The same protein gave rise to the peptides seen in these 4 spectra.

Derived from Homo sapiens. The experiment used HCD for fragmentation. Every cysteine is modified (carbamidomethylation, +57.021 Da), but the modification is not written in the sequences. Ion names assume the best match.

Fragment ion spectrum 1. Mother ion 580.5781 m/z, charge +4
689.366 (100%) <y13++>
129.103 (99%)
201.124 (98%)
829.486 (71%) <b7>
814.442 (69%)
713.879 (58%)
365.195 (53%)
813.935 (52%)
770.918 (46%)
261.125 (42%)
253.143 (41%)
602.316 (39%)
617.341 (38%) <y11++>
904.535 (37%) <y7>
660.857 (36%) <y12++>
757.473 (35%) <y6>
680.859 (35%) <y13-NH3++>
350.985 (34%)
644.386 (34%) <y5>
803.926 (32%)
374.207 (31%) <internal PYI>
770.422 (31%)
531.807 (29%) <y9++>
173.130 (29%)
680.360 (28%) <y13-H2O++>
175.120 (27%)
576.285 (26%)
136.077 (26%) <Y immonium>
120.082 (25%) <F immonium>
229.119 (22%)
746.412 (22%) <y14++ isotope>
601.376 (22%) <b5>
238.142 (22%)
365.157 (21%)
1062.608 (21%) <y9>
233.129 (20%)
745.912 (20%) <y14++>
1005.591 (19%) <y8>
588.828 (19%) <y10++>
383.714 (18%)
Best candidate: VKPYIIDLGSGNGTFLNNKRI
Est. probability: 99%

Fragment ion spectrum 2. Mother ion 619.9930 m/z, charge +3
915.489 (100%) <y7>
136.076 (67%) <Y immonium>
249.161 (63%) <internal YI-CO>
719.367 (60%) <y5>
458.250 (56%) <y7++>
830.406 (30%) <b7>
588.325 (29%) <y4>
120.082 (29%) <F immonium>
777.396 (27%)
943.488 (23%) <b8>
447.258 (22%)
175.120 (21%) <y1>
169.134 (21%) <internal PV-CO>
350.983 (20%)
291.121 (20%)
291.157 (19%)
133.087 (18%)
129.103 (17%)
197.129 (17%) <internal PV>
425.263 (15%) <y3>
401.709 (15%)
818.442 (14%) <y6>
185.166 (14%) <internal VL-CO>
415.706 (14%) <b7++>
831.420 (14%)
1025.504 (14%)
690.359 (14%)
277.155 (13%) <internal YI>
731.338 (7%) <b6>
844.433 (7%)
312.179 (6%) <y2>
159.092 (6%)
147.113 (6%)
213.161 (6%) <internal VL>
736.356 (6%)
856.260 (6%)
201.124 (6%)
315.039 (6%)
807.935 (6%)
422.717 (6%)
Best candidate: PFKNDEVLPVMYIHR
Est. probability: 90%

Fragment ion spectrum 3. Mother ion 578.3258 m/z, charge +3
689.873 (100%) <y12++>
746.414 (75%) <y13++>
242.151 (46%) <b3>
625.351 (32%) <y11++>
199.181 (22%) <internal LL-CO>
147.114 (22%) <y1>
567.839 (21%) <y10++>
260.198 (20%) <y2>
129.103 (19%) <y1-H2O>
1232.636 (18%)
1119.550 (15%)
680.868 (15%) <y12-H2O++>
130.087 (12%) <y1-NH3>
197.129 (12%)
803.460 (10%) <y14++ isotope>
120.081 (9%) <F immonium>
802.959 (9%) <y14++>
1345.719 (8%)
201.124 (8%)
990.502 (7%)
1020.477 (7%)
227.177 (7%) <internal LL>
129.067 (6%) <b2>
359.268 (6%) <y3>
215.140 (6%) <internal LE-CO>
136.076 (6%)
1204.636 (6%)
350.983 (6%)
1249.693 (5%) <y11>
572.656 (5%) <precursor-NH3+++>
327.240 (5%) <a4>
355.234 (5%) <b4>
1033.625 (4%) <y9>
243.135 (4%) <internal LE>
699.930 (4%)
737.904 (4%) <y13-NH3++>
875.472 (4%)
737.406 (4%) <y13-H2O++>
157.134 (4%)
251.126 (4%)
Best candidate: GALLEDTNTFRGVVIK
Est. probability: 99%

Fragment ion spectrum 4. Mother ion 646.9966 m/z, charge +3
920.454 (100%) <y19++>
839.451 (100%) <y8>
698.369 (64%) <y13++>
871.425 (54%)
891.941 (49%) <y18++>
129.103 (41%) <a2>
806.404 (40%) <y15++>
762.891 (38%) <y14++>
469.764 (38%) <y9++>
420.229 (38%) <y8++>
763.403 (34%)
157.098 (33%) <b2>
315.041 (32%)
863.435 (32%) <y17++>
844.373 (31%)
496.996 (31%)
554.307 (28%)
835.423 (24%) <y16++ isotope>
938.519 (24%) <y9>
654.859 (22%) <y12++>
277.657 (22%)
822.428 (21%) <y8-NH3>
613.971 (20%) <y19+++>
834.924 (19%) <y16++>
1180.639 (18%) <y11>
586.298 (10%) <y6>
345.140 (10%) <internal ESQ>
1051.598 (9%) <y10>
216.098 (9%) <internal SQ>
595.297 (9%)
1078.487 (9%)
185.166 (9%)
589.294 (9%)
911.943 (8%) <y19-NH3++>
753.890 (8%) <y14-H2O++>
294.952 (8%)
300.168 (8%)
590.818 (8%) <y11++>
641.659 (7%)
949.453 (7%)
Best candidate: VGGGGSESQELVPRPGGNNK
Est. probability: 99%

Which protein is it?
Smad nuclear-interacting protein 1 (SNIP1, Q8TAD8).

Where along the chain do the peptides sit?
VGGGGSESQELVPRPGGNNK (195-214), GALLEDTNTFRGVVIK (230-245), PFKNDEVLPVMYIHR (263-277), VKPYIIDLGSGNGTFLNNKRI (324-344).

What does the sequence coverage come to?
72 of 396 residues covered (18%).